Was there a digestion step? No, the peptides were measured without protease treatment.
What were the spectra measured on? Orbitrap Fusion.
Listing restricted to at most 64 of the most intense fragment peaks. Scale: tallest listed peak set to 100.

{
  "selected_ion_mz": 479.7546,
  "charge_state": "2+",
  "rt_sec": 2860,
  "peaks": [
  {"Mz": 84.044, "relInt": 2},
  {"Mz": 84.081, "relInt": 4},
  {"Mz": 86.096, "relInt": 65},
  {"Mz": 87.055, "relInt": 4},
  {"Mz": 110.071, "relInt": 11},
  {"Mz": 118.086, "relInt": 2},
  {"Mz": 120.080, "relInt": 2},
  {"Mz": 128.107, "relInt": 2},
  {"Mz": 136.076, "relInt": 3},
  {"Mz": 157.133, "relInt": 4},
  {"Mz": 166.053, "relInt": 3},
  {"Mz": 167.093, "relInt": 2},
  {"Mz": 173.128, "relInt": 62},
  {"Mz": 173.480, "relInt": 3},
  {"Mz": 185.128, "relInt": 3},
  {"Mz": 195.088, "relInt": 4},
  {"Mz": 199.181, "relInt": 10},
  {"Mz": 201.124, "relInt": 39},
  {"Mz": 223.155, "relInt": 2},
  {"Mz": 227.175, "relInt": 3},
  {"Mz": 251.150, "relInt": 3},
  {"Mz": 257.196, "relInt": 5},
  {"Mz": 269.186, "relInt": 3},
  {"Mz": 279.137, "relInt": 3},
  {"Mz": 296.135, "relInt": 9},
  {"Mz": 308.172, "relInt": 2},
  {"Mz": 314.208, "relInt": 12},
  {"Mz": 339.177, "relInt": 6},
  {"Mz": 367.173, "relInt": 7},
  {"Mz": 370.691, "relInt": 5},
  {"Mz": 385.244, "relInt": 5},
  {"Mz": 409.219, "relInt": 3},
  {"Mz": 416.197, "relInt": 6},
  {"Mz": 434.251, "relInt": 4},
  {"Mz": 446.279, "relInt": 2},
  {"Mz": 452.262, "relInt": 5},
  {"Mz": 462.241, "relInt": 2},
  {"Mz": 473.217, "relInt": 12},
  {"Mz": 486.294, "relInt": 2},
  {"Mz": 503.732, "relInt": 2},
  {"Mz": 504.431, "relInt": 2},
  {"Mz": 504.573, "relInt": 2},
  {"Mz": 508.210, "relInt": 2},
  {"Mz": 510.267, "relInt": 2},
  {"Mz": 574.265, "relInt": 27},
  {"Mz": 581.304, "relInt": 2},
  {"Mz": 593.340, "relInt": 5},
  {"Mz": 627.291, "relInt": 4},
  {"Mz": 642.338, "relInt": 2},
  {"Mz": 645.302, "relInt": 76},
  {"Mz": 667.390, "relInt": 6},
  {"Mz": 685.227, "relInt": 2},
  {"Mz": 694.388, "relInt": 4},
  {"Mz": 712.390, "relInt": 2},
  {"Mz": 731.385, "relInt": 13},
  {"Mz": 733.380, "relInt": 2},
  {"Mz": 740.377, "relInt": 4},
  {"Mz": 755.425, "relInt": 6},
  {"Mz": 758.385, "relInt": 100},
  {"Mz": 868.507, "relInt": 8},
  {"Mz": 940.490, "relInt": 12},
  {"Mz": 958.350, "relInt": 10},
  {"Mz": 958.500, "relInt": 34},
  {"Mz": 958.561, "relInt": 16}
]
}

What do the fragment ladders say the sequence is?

The uncharged mass of the precursor at m/z 479.7546 (2+) is 957.495 Da.

From a start of water plus a proton (19.018), the y ions read from the C-terminal end:
y1 166.053: +147.035 = M(+15.99)
y2 279.137: +113.084 = L/I
y3 416.197: +137.060 = H
y4 473.217: +57.020 = G
y5 574.265: +101.048 = T
y6 645.302: +71.037 = A
y7 758.385: +113.083 = L/I
Intact peptide (MH+) less the final y ion: 200.12 = a gap that fits L/I + S, or T + V (order open)

b ions read from the N-terminal end; the starting point is a proton (1.007):
b2 201.124: +200.117 = a gap that fits L/I + S, or T + V (order open)
b3 314.208: +113.084 = L/I
b4 385.244: +71.036 = A
b5 486.294: +101.050 = T

From these steps alone: (200.117 Da)LATGHLM[Oxidation]. L is written for L/I.

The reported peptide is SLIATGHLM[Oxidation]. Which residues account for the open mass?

Gap 200.117 -> SL (200.116)
Peptide mass: 957.495 Da (calculated).

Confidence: 0.99
Interpreted peaks:
- 86.096: imm(L/I)
- 110.071: imm(H)
- 157.133: IA-CO internal
- 166.053: y1
- 167.093: GH-CO internal
- 173.128: a2
- 185.128: IA internal
- 195.088: GH internal
- 199.181: LI-CO internal
- 201.124: b2
- 223.155: HL-CO internal
- 227.175: LI internal
- 251.150: HL internal
- 279.137: y2
- 296.135: TGH internal
- 308.172: GHL internal
- 314.208: b3
- 367.173: ATGH internal
- 370.691: y7-H2O++
- 385.244: b4
- 409.219: y4-CH4SO
- 416.197: y3
- 473.217: y4
- 486.294: b5
- 510.267: y5-CH4SO
- 574.265: y5
- 581.304: y6-CH4SO
- 627.291: y6-H2O
- 645.302: y6
- 694.388: y7-CH4SO
- 740.377: y7-H2O
- 758.385: y7
- 958.500: p